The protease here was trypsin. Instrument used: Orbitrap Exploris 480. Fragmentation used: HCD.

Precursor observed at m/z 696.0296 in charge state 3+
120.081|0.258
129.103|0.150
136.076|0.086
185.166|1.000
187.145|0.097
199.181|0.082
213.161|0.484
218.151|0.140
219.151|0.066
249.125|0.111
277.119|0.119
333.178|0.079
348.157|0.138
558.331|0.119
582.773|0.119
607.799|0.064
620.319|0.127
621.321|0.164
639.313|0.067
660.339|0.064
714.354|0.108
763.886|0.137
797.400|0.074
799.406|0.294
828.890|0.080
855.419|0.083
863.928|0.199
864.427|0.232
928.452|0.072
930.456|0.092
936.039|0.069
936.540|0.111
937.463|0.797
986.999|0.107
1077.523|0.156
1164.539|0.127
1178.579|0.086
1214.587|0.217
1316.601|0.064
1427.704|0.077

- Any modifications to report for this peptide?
  No modification to report.

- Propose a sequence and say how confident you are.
  IVFEAVNVHFEENPKDAK [very high, 99%]

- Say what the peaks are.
  120.081 imm(F); 129.103 y1-H2O; 185.166 a2; 213.161 b2; 218.151 y2; 249.125 internal-FE-CO; 277.119 internal-FE; 333.178 y3; 348.157 internal-FEA; 558.331 y5; 607.799 y10^2; 714.354 y12^2; 763.886 y13^2; 799.406 y14^2; 855.419 y15-NH3^2; 863.928 y15^2; 864.427 y15^2 M+1; 928.452 y16-H2O^2; 930.456 y8; 937.463 y16^2; 986.999 y17^2; 1077.523 y9; 1214.587 y10; 1427.704 y12

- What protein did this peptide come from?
  DNA gyrase subunit B (gyrB, A0A4V0YQB4, Solidesulfovibrio carbinolicus), residues 354 to 371.

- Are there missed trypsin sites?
  1 left uncut: after K15.